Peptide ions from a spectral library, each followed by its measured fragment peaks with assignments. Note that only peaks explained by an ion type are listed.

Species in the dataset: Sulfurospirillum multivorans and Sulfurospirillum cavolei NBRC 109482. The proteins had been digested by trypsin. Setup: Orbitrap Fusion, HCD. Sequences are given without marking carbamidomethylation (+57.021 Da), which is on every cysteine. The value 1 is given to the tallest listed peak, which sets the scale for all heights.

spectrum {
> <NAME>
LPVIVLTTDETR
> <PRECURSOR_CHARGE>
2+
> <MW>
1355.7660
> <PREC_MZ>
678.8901
175.119  0.306 (y1)
183.149  0.374 (a2)
211.144  0.549 (b2)
276.166  0.162 (y2)
310.212  0.841 (b3)
395.302  0.185 (a4)
409.281  0.281 (int(PVIV))
423.297  0.270 (b4)
522.365  0.268 (b5)
621.284  0.165 (y5)
622.350  0.168 (y11^2)
722.332  0.613 (y6)
835.416  0.981 (y7)
934.485  1.000 (y8)
1047.569  0.732 (y9)
1146.639  0.356 (y10)
}
Certainty: 99%

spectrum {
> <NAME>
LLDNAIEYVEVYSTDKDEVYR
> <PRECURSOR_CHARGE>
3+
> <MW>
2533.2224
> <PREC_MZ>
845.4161
136.076  0.144 (Imm-Y)
157.134  0.031 (int(AI-CO))
175.119  0.100 (y1)
185.128  0.042 (int(AI))
186.087  0.046 (int(NA))
199.181  1.000 (a2)
201.123  0.090 (int(LD-CO))
215.139  0.030 (int(IE-CO))
227.175  0.334 (b2)
229.118  0.127 (int(LD))
230.077  0.177 (int(DN))
235.144  0.049 (int(YV-CO))
243.134  0.086 (int(IE))
263.139  0.040 (int(YV))
265.118  0.054 (int(EY-CO))
293.113  0.091 (int(EY))
299.171  0.086 (int(NAI))
301.114  0.390 (int(DNA))
314.171  0.033 (int(AIE))
328.187  0.031 (int(VEV))
338.182  0.054 (y2)
342.202  0.179 (b3)
343.161  0.087 (int(LDN))
374.171  0.053 (int(EYV-H2O))
392.182  0.134 (int(EYV))
406.197  0.088 (int(IEY))
414.198  0.284 (int(LDNA))
428.214  0.038 (int(NAIE))
437.251  0.069 (y3)
439.219  0.112 (b4-NH3)
456.246  0.059 (b4)
491.250  0.044 (int(YVEV))
499.288  0.077 (a5)
510.256  0.183 (b5-NH3)
521.225  0.102 (int(EYVE))
527.283  0.244 (b5)
556.765  0.048 (y9^2)
566.294  0.162 (y4)
623.340  0.035 (b6-NH3)
638.296  0.086 (y10^2)
681.321  0.101 (y5)
687.831  0.113 (y11^2)
743.347  0.038 (y12-H2O^2)
752.353  0.195 (y12^2)
801.887  0.236 (y13^2)
809.417  0.217 (y6)
883.419  0.419 (y14^2)
924.443  0.111 (y7)
938.935  0.142 (y15-H2O^2)
947.940  0.761 (y15^2)
1004.482  0.620 (y16^2)
1025.491  0.160 (y8)
1040.000  0.208 (y17^2)
1088.513  0.034 (y18-NH3^2)
1094.510  0.029 (y9-H2O)
1097.022  0.167 (y18^2)
1112.523  0.468 (y9)
1145.528  0.035 (y19-H2O^2)
1146.026  0.112 (y19-NH3^2)
1154.535  0.542 (y19^2)
1202.564  0.033 (y20-NH3^2)
1211.078  0.088 (y20^2)
1258.571  0.028 (y10-NH3)
1275.587  0.641 (y10)
1374.655  0.244 (y11)
1485.687  0.038 (y12-H2O)
1503.698  0.311 (y12)
1602.766  0.101 (y13)
1765.829  0.057 (y14)
1894.869  0.035 (y15)
}
Certainty: 99%

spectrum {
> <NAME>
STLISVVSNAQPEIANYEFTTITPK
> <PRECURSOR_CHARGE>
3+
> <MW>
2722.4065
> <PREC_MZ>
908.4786
120.081  0.076 (Imm-F)
129.102  0.128 (y1-H2O)
136.076  0.158 (Imm-Y)
147.113  0.145 (y1)
171.076  0.096 (b2-H2O)
185.129  0.055 (int(IA))
186.088  0.104 (int(NA))
187.108  0.091 (int(SV))
189.087  0.148 (b2)
199.108  0.179 (int(TP))
199.181  0.106 (int(LI-CO))
200.103  0.087 (int(AQ))
201.124  0.093 (int(IS))
202.082  0.187 (int(SN))
215.139  0.088 (int(TL))
226.155  0.081 (y2-H2O)
227.103  0.626 (int(PE))
227.176  0.077 (int(LI))
244.166  0.583 (y2)
273.119  0.224 (int(SNA))
278.113  0.054 (int(NY))
284.161  1.000 (b3-H2O)
286.176  0.079 (int(SVV))
293.113  0.052 (int(YE))
301.151  0.075 (int(VSN))
302.171  0.501 (b3)
312.192  0.067 (int(ITP))
314.146  0.097 (int(NAQ))
314.171  0.053 (int(EIA))
328.187  0.058 (y3-NH3)
340.187  0.302 (int(PEI))
345.213  0.726 (y3)
372.188  0.166 (int(VSNA))
387.260  0.129 (a4)
397.245  0.059 (b4-H2O)
401.178  0.192 (int(SNAQ))
411.224  0.134 (int(PEIA))
415.256  0.245 (b4)
458.298  0.072 (y4)
484.277  0.153 (b5-H2O)
502.288  0.115 (b5)
525.267  0.135 (int(PEIAN))
559.346  0.181 (y5)
583.346  0.371 (b6-H2O)
601.357  0.178 (b6)
660.394  0.197 (y6)
682.414  0.133 (b7-H2O)
688.331  0.119 (int(PEIANY))
700.425  0.130 (b7)
769.447  0.057 (b8-H2O)
803.412  0.057 (y14-H2O^2)
803.908  0.076 (y14-NH3^2)
807.463  0.345 (y7)
812.419  0.398 (y14^2)
867.443  0.080 (y15-H2O^2)
883.491  0.061 (b9-H2O)
936.506  0.556 (y8)
954.527  0.052 (b10-H2O)
972.538  0.268 (b10)
1099.569  0.320 (y9)
1196.585  0.053 (y10-NH3)
1213.611  0.431 (y10)
1267.625  0.065 (y11-NH3)
1284.649  0.526 (y11)
1397.734  0.152 (y12)
1606.802  0.078 (y14-NH3)
1623.829  0.592 (y14)
}
Certainty: 99%

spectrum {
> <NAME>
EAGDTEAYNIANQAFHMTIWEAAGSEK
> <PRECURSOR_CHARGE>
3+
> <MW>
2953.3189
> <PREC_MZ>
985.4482
120.081  0.489 (Imm-F)
129.102  0.262 (y1-H2O)
136.076  0.445 (Imm-Y)
147.113  0.198 (y1)
173.092  0.390 (a2)
183.076  0.354 (b2-H2O)
201.087  0.218 (b2)
213.087  0.185 (int(TE-H2O))
228.134  0.162 (int(NI))
230.114  0.219 (a3)
231.098  0.201 (int(TE))
256.093  0.155 (int(GDT-H2O))
258.108  0.139 (b3)
274.103  0.187 (int(GDT))
278.114  0.114 (int(YN))
302.135  0.170 (int(TEA))
349.150  0.151 (int(AYN))
355.125  0.290 (b4-H2O)
373.136  0.116 (b4)
420.209  0.352 (y4)
456.173  0.764 (b5-H2O)
465.198  0.149 (int(TEAY))
474.184  0.229 (b5)
491.246  0.276 (y5)
562.284  0.314 (y6)
585.216  0.348 (b6-H2O)
603.226  0.131 (b6)
656.253  0.341 (b7-H2O)
674.264  0.115 (b7)
680.323  0.122 (y12^2)
691.326  0.247 (y7)
877.407  0.479 (y8)
910.426  0.401 (y16^2)
945.945  0.993 (y17^2)
990.491  0.187 (y9)
1002.488  0.531 (y18^2)
1050.998  0.155 (y19-NH3^2)
1059.508  0.918 (y19^2)
1091.539  0.329 (y10)
1132.531  0.139 (y20-NH3^2)
1141.040  1.000 (y20^2)
1168.049  0.154 (y21-NH3^2)
1176.559  0.898 (y21^2)
1222.578  0.250 (y11)
1232.573  0.182 (y22-NH3^2)
1241.081  0.329 (y22^2)
1291.601  0.258 (y23^2)
1359.639  0.294 (y12)
1377.630  0.194 (y25^2)
1506.706  0.173 (y13)
1577.745  0.115 (y14)
}
Certainty: 99%

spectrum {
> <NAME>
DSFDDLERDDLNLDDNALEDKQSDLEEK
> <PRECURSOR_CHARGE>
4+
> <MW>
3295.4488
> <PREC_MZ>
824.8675
120.081  1.000 (Imm-F)
129.102  0.165 (y1-H2O)
130.086  0.074 (y1-NH3)
147.113  0.190 (y1)
175.071  0.547 (a2)
185.056  0.057 (b2-H2O)
200.139  0.092 (int(LN-CO))
201.123  0.060 (int(DL-CO))
203.066  0.365 (b2)
207.113  0.124 (int(SF-CO))
216.098  0.071 (int(QS))
228.134  0.084 (int(LN))
229.118  0.049 (int(DL))
235.108  0.093 (int(SF))
243.134  0.045 (int(LE))
258.145  0.158 (y2-H2O)
263.103  0.124 (int(FD))
276.155  0.258 (y2)
301.114  0.041 (int(DNA))
332.124  0.219 (b3-H2O)
345.104  0.049 (int(DDN))
350.135  0.052 (b3)
378.130  0.100 (int(FDD))
387.187  0.068 (y3-H2O)
405.198  0.077 (y3)
416.141  0.076 (int(DDNA))
447.151  0.041 (b4-H2O)
465.162  0.068 (b4)
488.751  0.085 (y8^2)
516.205  0.049 (int(ERDD))
518.282  0.196 (y4)
546.266  0.055 (y9^2)
580.189  0.050 (b5)
604.738  0.043 (b10^2)
610.787  0.051 (y10^2)
633.310  0.056 (y5)
667.328  0.110 (y11^2)
702.847  0.093 (y12^2)
720.342  0.146 (y6)
759.868  0.166 (y13^2)
817.382  0.234 (y14^2)
848.401  0.140 (y7)
866.385  0.045 (y15-NH3^2)
868.737  0.111 (y22^3)
874.896  0.579 (y15^2)
906.431  0.138 (y23^3)
931.438  0.289 (y16^2)
944.773  0.238 (y24^3)
976.496  0.112 (y8)
979.947  0.073 (y17-NH3^2)
983.115  0.481 (y25^3)
988.459  0.261 (y17^2)
1032.138  0.268 (y26^3)
1045.005  0.053 (y18^2)
1091.523  0.150 (y9)
1093.444  0.042 (b9)
1190.461  0.057 (b10-H2O)
1202.559  0.046 (y10-H2O)
1208.471  0.270 (b10)
1220.566  0.202 (y10)
1321.557  0.101 (b11)
1333.650  0.095 (y11)
1435.599  0.064 (b12)
}
Certainty: 99%

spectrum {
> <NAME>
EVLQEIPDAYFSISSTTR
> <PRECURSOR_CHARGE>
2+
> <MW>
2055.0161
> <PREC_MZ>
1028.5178
120.081  0.026 (Imm-F)
136.076  0.013 (Imm-Y)
175.119  0.026 (y1)
201.123  0.065 (a2)
211.108  0.017 (b2-H2O)
225.123  0.017 (int(EI-H2O))
229.118  0.100 (b2)
230.114  0.014 (int(QE-CO))
240.098  0.017 (int(QE-H2O))
242.150  0.151 (int(LQ))
243.134  0.021 (int(EI))
258.108  0.148 (int(QE))
284.124  0.015 (int(PDA))
324.192  0.057 (b3-H2O)
326.171  0.020 (int(IPD))
341.218  0.038 (int(VLQ))
342.202  0.057 (b3)
353.182  0.027 (int(LQE-H2O))
371.193  0.250 (int(LQE))
452.251  0.057 (b4-H2O)
453.235  0.031 (b4-NH3)
464.247  0.021 (y4)
470.261  0.080 (b4)
484.277  0.030 (int(LQEI))
551.279  0.067 (y5)
571.310  0.035 (a5)
581.294  0.102 (b5-H2O)
582.278  0.036 (b5-NH3)
599.304  0.246 (b5)
664.364  0.021 (y6)
672.826  0.023 (y12^2)
684.394  0.029 (a6)
694.378  0.013 (b6-H2O)
712.389  0.051 (b6)
729.369  0.012 (y13^2)
751.395  0.048 (y7)
898.464  0.066 (y8)
1061.527  0.051 (y9)
1132.565  0.103 (y10)
1247.590  0.032 (y11)
1344.644  1.000 (y12)
1457.729  0.093 (y13)
1586.771  0.058 (y14)
}
Certainty: 99%